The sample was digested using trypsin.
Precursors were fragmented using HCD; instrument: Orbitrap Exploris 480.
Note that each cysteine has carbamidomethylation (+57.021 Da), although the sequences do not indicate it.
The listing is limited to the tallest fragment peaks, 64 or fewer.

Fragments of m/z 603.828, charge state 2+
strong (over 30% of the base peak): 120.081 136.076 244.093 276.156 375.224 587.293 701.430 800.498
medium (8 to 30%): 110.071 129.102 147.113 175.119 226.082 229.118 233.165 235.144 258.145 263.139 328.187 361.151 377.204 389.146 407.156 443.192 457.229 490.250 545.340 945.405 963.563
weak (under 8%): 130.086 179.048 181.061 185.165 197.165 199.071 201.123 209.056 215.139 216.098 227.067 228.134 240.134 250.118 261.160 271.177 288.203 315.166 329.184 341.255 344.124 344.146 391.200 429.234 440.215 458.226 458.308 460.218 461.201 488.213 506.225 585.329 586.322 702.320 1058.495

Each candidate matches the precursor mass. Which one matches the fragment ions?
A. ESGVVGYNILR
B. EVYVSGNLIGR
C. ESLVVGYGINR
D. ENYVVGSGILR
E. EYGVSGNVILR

D: ENYVVGSGILR. Matched b and y ions: 2 for A, 3 for B, 3 for C, 10 for D and 2 for E.

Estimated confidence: almost certain
Peak identities:
136.076 imm(Y)
175.119 y1+
216.098 a2+
226.082 b2-H2O+
227.067 b2-NH3+
235.144 internal YV-CO
240.134 internal SGI-H2O
244.093 b2+
258.145 internal SGI
263.139 internal YV
271.177 y2-NH3+
288.203 y2+
315.166 internal GSGI
389.146 b3-H2O+
407.156 b3+
458.308 y4+
488.213 b4-H2O+
506.225 b4+
545.340 y5+
585.329 y6-NH3+
701.430 y7+
800.498 y8+
963.563 y9+